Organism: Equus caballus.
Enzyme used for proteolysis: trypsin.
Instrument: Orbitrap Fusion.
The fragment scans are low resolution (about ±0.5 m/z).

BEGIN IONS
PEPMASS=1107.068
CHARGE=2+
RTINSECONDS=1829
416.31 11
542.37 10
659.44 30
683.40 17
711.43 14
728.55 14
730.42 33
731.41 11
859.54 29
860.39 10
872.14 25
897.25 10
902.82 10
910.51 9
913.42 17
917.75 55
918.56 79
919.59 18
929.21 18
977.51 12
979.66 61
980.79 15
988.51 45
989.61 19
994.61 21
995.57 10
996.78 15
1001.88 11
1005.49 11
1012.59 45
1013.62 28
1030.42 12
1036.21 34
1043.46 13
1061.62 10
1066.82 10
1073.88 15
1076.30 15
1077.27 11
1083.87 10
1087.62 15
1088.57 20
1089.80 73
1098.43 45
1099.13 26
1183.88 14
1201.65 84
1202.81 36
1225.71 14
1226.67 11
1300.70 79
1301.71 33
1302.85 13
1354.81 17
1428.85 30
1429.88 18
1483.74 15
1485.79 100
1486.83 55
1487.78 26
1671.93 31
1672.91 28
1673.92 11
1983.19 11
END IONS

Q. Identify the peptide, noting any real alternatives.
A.
1. AAITNAWGKVNVEEAGGEALGR - almost certain

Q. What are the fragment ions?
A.
mz,ion
1485.79,y15
1201.65,y12
1300.70,y13
979.66,y19 2+
1486.83,y15 13C
988.51,y10
1012.59,b10
1098.43,parent-H2O 2+
1202.81,y12 13C
1036.21,y20 2+
1301.71,y13 13C
730.42,y8
1671.93,y16
659.44,y7
1428.85,y14
859.54,y9
1672.91,y16 13C
1013.62,b10 13C
872.14,y17 2+
994.61,b10-H2O
989.61,y10 13C
1429.88,y14 13C
929.21,y18 2+
1354.81,b13
913.42,b9
1087.62,y11
1483.74,b14
711.43,b7-NH3
1225.71,b12
728.55,b7
416.31,y4
731.41,y8 13C
1226.67,b12 13C
860.39,y9 13C
542.37,b6

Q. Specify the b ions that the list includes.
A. b6, b7, b9, b10, b12, b13 and b14.